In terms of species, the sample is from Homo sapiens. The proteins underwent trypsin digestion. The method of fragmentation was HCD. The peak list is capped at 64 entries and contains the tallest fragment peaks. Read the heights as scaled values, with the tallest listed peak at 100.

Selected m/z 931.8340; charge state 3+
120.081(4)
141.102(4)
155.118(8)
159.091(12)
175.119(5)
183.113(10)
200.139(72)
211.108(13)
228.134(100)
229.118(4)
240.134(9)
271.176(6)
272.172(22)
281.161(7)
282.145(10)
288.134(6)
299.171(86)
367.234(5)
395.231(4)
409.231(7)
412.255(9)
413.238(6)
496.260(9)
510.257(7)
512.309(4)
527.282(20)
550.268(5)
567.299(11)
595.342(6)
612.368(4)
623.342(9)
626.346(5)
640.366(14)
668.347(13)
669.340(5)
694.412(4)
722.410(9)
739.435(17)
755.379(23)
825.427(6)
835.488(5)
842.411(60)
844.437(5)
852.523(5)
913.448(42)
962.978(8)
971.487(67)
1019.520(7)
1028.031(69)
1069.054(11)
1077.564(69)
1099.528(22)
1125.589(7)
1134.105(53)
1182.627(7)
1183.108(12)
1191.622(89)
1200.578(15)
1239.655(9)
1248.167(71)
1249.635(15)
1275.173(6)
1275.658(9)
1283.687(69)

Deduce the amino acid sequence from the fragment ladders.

The 3+ precursor ion, m/z 931.8340, has neutral mass 2792.480 Da.

For the y series, read from the C-terminus and start from water plus a proton (19.018):
y1 175.119: +156.101 = R
y2 272.172: +97.053 = P
y3 409.231: +137.059 = H
y4 496.260: +87.029 = S
y5 567.299: +71.039 = A
y6 668.347: +101.048 = T
y7 755.379: +87.032 = S
y8 842.411: +87.032 = S
y9 913.448: +71.037 = A
y10 1099.528: +186.080 = W
y11 1200.578: +101.050 = T
The whole peptide (MH+) lies 1592.91 above the last y ion, matching an unread stretch

b ions in order from the N-terminus, measured from a proton (1.007):
b2 228.134: +227.127 = perhaps A + R, or L/I + N, or Q + V (order unknown)
b3 299.171: +71.037 = A
b4 412.255: +113.084 = L/I
b5 527.282: +115.027 = D
b6 640.366: +113.084 = L/I
b7 739.435: +99.069 = V
b8 852.523: +113.088 = L/I

Given the precursor mass, the b ion at 852.523 and the y ion at 1200.578 break bonds that are 741.39 apart: an unread stretch

Putting the steps together: [227.127 Da]ALDLVL[741.39 Da]TWASSTASHPR. This is not a full sequence. Mass does not tell L from I, so L stands for either.

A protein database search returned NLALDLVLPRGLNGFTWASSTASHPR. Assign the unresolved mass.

227.127 Da is NL, whose residues add up to 227.127.
741.39 Da is PRGLNGF, whose residues add up to 741.392.
Its calculated mass is 2792.472 Da, and the precursor gives 2792.480.

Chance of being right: 0.99
Ions assigned: b2 (228.134), y22 2+ (1191.622), b3 (299.171), a2 (200.139), y23 2+ (1248.167), y24 2+ (1283.687), y20 2+ (1077.564), y19 2+ (1028.031), y18 2+ (971.487), y8 (842.411), y21 2+ (1134.105), y9 (913.448), y7 (755.379), y10 (1099.528), y2 (272.172), b5 (527.282), b7 (739.435), y11 (1200.578), b6 (640.366), b2-NH3 (211.108), y6 (668.347), y22-NH3 2+ (1183.108), W immonium (159.091), y5 (567.299), y20-NH3 2+ (1069.054), b3-NH3 (282.145), b7-NH3 (722.410), y4 (496.260), b4 (412.255), b6-NH3 (623.342), y23-NH3 2+ (1239.655), y18-NH3 2+ (962.978), b3-H2O (281.161), b5-NH3 (510.257), y19-NH3 2+ (1019.520), y3 (409.231), y21-NH3 2+ (1125.589), a3 (271.176), y24-NH3 2+ (1275.173), int. LALD (413.238), int. TW (288.134), y1 (175.119), b8 (852.523), y10 2+ (550.268), b8-NH3 (835.488), b4-NH3 (395.231), F immonium (120.081), int. LD (229.118), a6 (612.368)